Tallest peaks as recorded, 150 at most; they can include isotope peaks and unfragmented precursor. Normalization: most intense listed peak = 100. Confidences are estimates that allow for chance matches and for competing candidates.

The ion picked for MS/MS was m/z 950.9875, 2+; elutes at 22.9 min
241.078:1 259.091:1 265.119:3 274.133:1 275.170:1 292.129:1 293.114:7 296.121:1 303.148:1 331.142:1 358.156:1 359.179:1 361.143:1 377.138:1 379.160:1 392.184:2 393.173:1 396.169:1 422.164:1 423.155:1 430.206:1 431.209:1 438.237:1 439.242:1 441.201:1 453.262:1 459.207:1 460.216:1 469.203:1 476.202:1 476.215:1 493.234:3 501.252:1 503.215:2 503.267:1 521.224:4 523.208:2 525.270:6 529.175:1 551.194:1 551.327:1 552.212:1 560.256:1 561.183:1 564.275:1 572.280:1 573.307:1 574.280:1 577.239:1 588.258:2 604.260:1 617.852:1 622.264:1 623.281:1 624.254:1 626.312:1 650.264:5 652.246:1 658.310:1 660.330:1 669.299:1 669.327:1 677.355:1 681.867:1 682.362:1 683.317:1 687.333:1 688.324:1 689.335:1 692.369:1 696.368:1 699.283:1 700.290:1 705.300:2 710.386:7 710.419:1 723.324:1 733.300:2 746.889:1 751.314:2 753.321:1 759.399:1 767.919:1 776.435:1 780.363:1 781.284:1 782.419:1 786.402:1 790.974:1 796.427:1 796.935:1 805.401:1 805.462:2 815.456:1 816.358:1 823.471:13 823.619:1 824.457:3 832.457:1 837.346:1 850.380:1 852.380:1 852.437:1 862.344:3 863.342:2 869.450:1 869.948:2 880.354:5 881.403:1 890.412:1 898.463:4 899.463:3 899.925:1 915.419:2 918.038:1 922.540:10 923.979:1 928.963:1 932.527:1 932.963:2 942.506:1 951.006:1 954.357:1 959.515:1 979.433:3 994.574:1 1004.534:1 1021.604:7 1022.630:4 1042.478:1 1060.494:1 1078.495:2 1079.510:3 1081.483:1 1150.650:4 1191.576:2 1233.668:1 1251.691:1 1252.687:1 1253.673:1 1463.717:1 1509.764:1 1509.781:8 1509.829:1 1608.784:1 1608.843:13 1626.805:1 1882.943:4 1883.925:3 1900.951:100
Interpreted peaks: y2 +QK (275.170), y3 +Y (438.237), y4 +S (525.270), y5 +K(cam) (710.386), y6 +I (823.471), y7 +V (922.540), y8 +V (1021.604), y9 +E (1150.650), y10 +T (1251.691), y12 +EE (1509.781), y13 +V (1608.843), y14++ +E (869.450), b2 +YE (293.114), b3 +V (392.184), b4 +E (521.224), b5 +E (650.264), b6 +T (751.314), b7 +E (880.354), b8 +V (979.433), b9 +V (1078.495), b10 +I (1191.576), b12 +K(cam)S (1463.717), b13 +Y (1626.805), y5-H2O (692.369), y6-H2O (805.462), y7-NH3++ (453.262), y10-H2O (1233.668), y11-H2O++ (681.867), y12-NH3++ (746.889), y13-NH3++ (796.427), b4-H2O (503.215), b6-H2O (733.300), b7-H2O (862.344), b9-H2O (1060.494), b13-H2O (1608.784), b13-NH3++ (805.401), a2 (265.119), a4 (493.234), a6 (723.324), precursor (1900.951), int. EE (259.091), int. YQ (292.129), int. SYQ (379.160), int. VEET (459.207), int. K(cam)SYQ (564.275), y13-NH3++ M+1 (796.935), b7-H2O M+1 (863.342), y14++ M+1 (869.948), y10 M+1 (1252.687)
Rank 1: YEVEETEVVIK(cam)SYQK
Estimated probability: 90%
Modifications: carbamidomethylation on K11
Error: +7.3 ppm
Backbone bonds with an ion: 13 of 14
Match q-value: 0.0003
Species: Mus musculus
Precursor neutral mass: 1899.960 Da

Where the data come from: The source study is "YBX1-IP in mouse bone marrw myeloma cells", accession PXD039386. The sample was taken from Mus musculus. The sample: material: bone marrow myeloma cells; treatment: immunoprecipitation with anti-YBX1 antibody; extract: YBX1 immunoprecipitate, in-gel trypsin digest. Enzymatic digestion was performed using trypsin. Mass spectrometer Q Exactive HF, fragmentation CID.